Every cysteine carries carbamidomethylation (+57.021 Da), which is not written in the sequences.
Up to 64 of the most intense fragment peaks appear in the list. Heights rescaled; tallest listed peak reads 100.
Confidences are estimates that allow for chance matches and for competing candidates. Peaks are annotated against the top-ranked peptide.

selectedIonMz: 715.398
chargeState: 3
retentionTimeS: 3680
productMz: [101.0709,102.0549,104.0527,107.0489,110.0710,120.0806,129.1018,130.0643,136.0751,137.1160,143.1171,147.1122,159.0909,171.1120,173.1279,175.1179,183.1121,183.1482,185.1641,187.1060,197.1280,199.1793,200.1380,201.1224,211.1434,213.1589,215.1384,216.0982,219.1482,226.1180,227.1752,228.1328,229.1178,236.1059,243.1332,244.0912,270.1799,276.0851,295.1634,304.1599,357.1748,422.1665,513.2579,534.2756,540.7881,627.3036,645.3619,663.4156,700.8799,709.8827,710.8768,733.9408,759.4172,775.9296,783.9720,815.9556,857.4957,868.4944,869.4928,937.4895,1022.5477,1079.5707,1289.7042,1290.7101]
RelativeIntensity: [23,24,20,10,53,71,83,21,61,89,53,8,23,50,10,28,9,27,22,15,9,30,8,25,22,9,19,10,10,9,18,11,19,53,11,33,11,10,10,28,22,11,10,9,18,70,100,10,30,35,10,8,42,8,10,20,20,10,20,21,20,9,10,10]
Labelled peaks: y1 at 175.1179; y2 at 304.1599; y5 at 627.3036; y7 at 868.4944; y9 at 1022.5477; y10 at 1079.5707; y12 at 1289.7042; y12(2+) at 645.3619; y13(2+) at 709.8827; y14(2+) at 759.4172; y15(2+) at 815.9556; y17(2+) at 937.4895; b2 at 171.1120; b3 at 270.1799; b5 at 513.2579; y13-H2O(2+) at 700.8799; a2 at 143.1171; internal-DQL at 357.1748; immonium Q at 101.0709; immonium E at 102.0549; y7 13C at 869.4928; y12 13C at 1290.7101
Proposed peptides:
* GLVDQLVEPLGPGLKPPEER picked at isotope +1	90%
Mods: none
Elemental formula: C96H159N25O30
Calculated mass: 2142.1685 Da
Explained intensity: 41%
Bond coverage: 12 of 19
Species: Homo sapiens
Neutral mass: 2143.172 Da (M+1 peak)

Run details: The specimen is from Homo sapiens. Sample conditions: material: cell lysate; method: SILAC, Q Exactive; silac pair: MCF-10A vs MCF-7. Precursor fragmentation: HCD.